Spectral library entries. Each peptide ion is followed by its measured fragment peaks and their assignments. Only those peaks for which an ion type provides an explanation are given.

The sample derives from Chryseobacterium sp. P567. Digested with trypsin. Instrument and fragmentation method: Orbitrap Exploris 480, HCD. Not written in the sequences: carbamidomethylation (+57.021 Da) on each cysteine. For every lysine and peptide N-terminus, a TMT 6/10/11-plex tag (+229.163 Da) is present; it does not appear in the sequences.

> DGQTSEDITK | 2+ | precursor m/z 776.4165
230.170=76(intact tag) 345.197=40(b1)
376.275=44(y1) 402.219=13(b2)
477.323=40(y2) 502.282=15(a3)
530.277=34(b3) 590.407=72(y3)
603.329=8(a4) 631.324=17(b4)
700.347=4(b5-H2O) 705.434=22(y4)
718.355=12(b5) 767.410=53(prec-H2O++)
819.402=7(a6) 834.475=13(y5)
847.398=20(b6) 921.507=26(y6)
944.412=6(b7-H2O) 962.424=100(b7)
1022.555=27(y7) 1075.508=25(b8)
1176.558=18(b9) 1207.635=33(y9)
P(correct): 99%

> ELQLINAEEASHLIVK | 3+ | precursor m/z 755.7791
110.071=100(imm H) 186.087=7(internal NA)
197.103=7(internal SH-CO) 223.155=9(internal HL-CO)
225.098=10(internal SH) 230.170=17(intact tag)
251.150=12(internal HL) 315.130=7(internal NAE)
338.182=7(internal SHL) 359.212=12(b1)
376.275=47(y1) 419.789=15(y5++)
472.297=9(b2) 475.343=68(y2)
588.427=100(y3) 600.354=37(b3)
701.511=68(y4) 713.438=55(b4)
773.905=16(b12-H2O++) 782.910=13(b12++)
826.522=42(b5) 838.569=18(y5)
839.452=10(b13++) 925.601=13(y6)
940.564=20(b6) 996.639=7(y7)
1011.602=16(b7) 1140.645=16(b8)
1269.687=14(b9) 1340.724=15(b10)
1409.745=14(b11-H2O) 1427.757=22(b11)
P(correct): 99%

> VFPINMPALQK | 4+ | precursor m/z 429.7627
120.081=25(imm F) 230.170=99(intact tag)
329.238=33(b1) 376.276=70(y1)
393.259=13(y5++) 476.307=100(b2)
487.307=20(y2-NH3) 504.335=42(y2)
617.417=18(y3) 785.505=15(y5)
800.484=29(b5)
P(correct): 99%

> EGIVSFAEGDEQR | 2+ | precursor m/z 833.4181
120.080=14(imm F) 158.092=14(y1-NH3)
175.118=67(y1) 230.170=61(intact tag)
286.150=18(y2-NH3) 303.177=89(y2)
331.217=32(a1) 359.212=51(b1)
416.233=50(b2) 432.219=100(y3)
501.322=49(a3) 529.317=87(b3)
604.267=55(y5) 628.385=68(b4)
697.406=14(b5-H2O) 715.417=44(b5)
804.345=20(y7) 824.410=28(prec-H2O++)
844.474=13(b6-H2O) 862.484=32(b6)
933.521=40(b7) 951.412=24(y8)
1038.443=71(y9) 1062.564=38(b8)
1137.512=54(y10) 1234.612=60(b10)
1307.619=54(y12) 1363.654=26(b11)
P(correct): 99%

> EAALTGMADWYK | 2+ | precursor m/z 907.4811
136.076=8(imm Y) 230.170=100(intact tag)
331.217=17(a1) 359.213=39(b1)
376.276=71(y1) 402.254=13(a2)
430.250=40(b2) 473.290=8(a3)
501.287=64(b3) 539.339=34(y2)
614.371=47(b4) 715.419=28(b5)
725.418=74(y3) 772.441=21(b6)
840.445=14(y4) 898.475=14(prec-H2O++)
903.481=15(b7) 911.480=20(y5)
974.517=11(b8) 1089.544=70(b9)
1099.542=28(y7) 1200.590=32(y8)
1275.622=11(b10) 1313.677=19(y9)
1384.713=12(y10) 1455.746=16(y11)
P(correct): 90%
Next best: EAAITGMADWYK | 5%

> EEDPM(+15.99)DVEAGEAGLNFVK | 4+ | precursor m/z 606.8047
120.081=48(imm F) 230.170=18(intact tag)
258.108=16(internal EAG) 359.213=17(b1)
360.122=21(internal DPM(+15.99)) 376.276=88(y1)
475.344=76(y2) 603.282=100(b3)
622.412=28(y3) 700.335=11(b4)
736.455=27(y4) 847.368=11(b5)
898.397=10(b6-CH4SO) 962.396=35(b6)
P(correct): 99%